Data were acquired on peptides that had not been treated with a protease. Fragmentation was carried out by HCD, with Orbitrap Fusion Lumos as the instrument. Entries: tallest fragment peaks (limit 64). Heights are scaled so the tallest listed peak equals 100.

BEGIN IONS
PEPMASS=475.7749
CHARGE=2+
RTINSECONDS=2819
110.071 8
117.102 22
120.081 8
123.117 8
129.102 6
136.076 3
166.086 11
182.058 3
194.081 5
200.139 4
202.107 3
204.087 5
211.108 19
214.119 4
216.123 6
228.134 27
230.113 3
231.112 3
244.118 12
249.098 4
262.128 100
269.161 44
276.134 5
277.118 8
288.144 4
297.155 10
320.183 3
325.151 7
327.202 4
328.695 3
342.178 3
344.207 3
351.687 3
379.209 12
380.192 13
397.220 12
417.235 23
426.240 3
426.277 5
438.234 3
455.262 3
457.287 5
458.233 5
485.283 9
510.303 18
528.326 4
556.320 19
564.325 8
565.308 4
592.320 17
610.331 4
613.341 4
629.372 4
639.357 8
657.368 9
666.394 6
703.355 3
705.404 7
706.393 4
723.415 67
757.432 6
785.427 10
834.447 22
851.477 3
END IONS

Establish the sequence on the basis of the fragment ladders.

Charge 2+ and m/z 475.7749 put the neutral mass of the precursor at 949.535 Da.

y ladder from the C-terminus, baseline water + proton = 19.018:
y2 269.161: +250.143 = tentatively H + L/I, order unknown
y3 397.220: +128.059 = Q
y4 510.303: +113.083 = L/I
y 666.394: +156.091 = tentatively R, or G + V, order unknown
y 723.415: +57.021 = G
y 851.477: +128.062 = Q
The last y ion falls 99.07 short of MH+, which corresponds to V

Here is the b series, read from the N-terminus and starting from a proton (1.007):
b2 228.134: +227.127 = tentatively A + R, or L/I + N, or Q + V, order unknown
b 342.178: +114.044 = possibly N, or G + G

The complement of y 666.394 lies 57.02 from b 342.178: G
The complement of y 510.303 lies 99.07 from b 342.178: V

Reading, N- to C-terminus: VQGGVLQ[250.143 Da] (unresolved stretches are given as masses). Any L could be I.

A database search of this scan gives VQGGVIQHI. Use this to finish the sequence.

250.143 = HI (calculated 250.143)
Whole peptide: calculated 949.535 Da, measured 949.535.

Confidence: confident, 99%
Peak annotations: 110.071 is imm(H), 200.139 is a2, 211.108 is b2-NH3, 214.119 is int(GGV), 228.134 is b2, 269.161 is y2, 325.151 is b4-NH3, 327.202 is int(GGVI), 342.178 is b4, 379.209 is y3-H2O, 380.192 is y3-NH3, 397.220 is y3, 426.240 is y8^2+, 510.303 is y4, 666.394 is y6, 706.393 is y7-NH3, 723.415 is y7, 834.447 is y8-NH3, 851.477 is y8